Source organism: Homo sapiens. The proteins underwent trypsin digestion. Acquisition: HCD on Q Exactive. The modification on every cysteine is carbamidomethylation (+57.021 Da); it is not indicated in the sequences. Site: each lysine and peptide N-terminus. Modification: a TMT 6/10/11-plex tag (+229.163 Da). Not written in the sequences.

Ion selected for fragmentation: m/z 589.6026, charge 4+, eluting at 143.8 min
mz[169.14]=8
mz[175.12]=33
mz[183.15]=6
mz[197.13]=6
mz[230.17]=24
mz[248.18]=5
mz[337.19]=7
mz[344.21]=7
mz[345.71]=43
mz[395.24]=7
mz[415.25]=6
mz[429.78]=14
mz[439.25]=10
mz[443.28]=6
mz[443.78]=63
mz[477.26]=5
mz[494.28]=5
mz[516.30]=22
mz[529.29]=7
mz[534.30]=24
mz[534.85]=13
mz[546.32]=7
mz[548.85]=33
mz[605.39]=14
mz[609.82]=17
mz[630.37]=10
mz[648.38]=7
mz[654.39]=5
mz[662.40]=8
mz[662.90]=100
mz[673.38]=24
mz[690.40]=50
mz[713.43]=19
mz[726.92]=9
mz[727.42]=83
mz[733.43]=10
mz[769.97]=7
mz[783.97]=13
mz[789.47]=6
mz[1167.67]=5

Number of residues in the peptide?
16 amino acid residues.

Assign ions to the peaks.
175.12 [y1 +R]; 494.28 [y3 +YR]; 690.40 [y5 +PV]; 345.71 [y5++]; 789.47 [y6 +V]; 395.24 [y6++]; 344.21 [b1 +N]; 415.25 [b2 +A]; 529.29 [b3 +N]; 443.78 [b4++ +K]; 548.85 [b6++ +PL]; 605.39 [b7++ +L]; 662.90 [b8++ +D]; 727.42 [b9++ +E]; 783.97 [b10++ +I]; 477.26 [y3-NH3]; 673.38 [y5-NH3]; 337.19 [y5-NH3++]; 654.39 [b8-NH3++]; 439.25 [PLLD internal]; 516.30 [PVYR internal]; 230.17 [tag ion]

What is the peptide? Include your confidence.
NANKPLLDEIVPVYRR (confidence 99%)

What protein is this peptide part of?
Golgi resident protein GCP60 (ACBD3, Q9H3P7), residues 470 to 485.

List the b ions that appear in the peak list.
b1, b2, b3, b4, b6, b7, b8, b9 and b10.

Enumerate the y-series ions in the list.
y1, y3, y5 and y6.